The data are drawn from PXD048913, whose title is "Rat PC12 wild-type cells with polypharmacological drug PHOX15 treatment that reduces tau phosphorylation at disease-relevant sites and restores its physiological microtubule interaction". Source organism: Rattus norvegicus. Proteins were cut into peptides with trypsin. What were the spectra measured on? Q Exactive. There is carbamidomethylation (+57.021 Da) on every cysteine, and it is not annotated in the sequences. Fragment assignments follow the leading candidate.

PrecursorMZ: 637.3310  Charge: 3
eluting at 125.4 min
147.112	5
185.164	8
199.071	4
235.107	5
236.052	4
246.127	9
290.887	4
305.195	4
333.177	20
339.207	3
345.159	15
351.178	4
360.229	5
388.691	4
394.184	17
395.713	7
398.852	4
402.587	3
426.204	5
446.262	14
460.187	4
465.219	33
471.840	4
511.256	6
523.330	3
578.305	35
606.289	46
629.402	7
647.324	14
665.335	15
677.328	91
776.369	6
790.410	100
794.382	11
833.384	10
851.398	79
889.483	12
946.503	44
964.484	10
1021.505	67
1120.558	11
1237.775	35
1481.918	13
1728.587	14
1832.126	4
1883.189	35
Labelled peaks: 147.112 (y1), 333.177 (y3), 345.159 (int. IAC), 388.691 (b7-H2O 2+), 394.184 (b3), 395.713 (y7 2+), 426.204 (b8 2+), 446.262 (y4), 460.187 (int. CIGE), 465.219 (b4), 511.256 (b10 2+), 578.305 (b5), 606.289 (y5), 647.324 (b6-H2O), 665.335 (b6), 677.328 (y6), 776.369 (b7-H2O), 790.410 (y7), 794.382 (b7), 833.384 (b8-H2O), 851.398 (b8), 889.483 (y8), 946.503 (y9), 964.484 (b9), 1021.505 (b10), 1120.558 (b11)
Possible sequences:
1) [+43.0058]-VNHALSEGLGVIACIGEK 85%
Molecular formula: C81H136N24O27S; Monoisotopic mass: 1908.9727 Da; Precursor mass error: -0.8 ppm; Matched intensity: 80%; Residues whose order the peaks leave open: V1-H3, G16-E17